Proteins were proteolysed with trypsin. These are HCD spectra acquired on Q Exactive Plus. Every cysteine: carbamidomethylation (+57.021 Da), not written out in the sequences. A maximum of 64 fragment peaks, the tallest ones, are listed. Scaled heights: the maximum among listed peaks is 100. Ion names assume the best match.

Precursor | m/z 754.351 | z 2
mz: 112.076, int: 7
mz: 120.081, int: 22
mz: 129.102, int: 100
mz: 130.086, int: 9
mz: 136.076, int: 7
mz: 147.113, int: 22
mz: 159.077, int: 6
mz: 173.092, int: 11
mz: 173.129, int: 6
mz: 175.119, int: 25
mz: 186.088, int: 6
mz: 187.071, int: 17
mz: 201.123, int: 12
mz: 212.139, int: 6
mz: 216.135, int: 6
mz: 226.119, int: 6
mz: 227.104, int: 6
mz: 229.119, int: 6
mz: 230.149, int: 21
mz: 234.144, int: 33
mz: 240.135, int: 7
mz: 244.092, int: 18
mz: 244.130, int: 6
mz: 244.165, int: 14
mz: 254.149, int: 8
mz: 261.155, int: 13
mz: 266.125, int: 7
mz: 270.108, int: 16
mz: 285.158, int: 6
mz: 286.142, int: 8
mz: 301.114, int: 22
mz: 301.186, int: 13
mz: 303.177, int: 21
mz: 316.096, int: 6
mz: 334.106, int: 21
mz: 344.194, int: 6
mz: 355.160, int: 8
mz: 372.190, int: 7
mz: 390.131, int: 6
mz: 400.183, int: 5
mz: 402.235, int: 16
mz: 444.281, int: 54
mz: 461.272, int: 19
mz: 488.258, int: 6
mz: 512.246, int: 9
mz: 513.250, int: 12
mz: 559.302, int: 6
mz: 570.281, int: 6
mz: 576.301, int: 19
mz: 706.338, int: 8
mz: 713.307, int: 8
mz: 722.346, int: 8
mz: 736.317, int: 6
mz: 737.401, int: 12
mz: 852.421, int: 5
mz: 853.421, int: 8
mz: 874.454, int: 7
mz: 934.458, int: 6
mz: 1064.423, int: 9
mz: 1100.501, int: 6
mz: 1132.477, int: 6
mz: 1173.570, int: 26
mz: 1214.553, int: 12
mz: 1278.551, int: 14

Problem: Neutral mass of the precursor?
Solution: In daltons, 1506.687, from (m/z − 1.00728) × 2.

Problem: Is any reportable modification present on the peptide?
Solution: Yes, the following: oxidation on M8.

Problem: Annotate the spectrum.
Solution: [(147.113, "y1"), (234.144, "y2"), (444.281, "y4"), (559.302, "y5"), (706.338, "y6"), (934.458, "y8"), (1278.551, "y11"), (230.149, "b2"), (344.194, "b3"), (1064.423, "b9"), (129.102, "y1-H2O"), (130.086, "y1-NH3"), (216.135, "y2-H2O"), (1214.553, "y11-CH4SO"), (212.139, "b2-H2O"), (722.346, "precursor-CH4SO++")]

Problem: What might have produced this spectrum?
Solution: TKNDDDIM(+15.99)DPISK
Confidence in the match: high, 99%
Also possible: none

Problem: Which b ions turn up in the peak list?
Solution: b2, b3 and b9.

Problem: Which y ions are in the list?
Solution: y1, y2, y4, y5, y6, y8 and y11.

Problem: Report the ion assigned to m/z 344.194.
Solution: The ion at m/z 344.194 is b3, corresponding to the first 3 residues (TKN), charge 1+.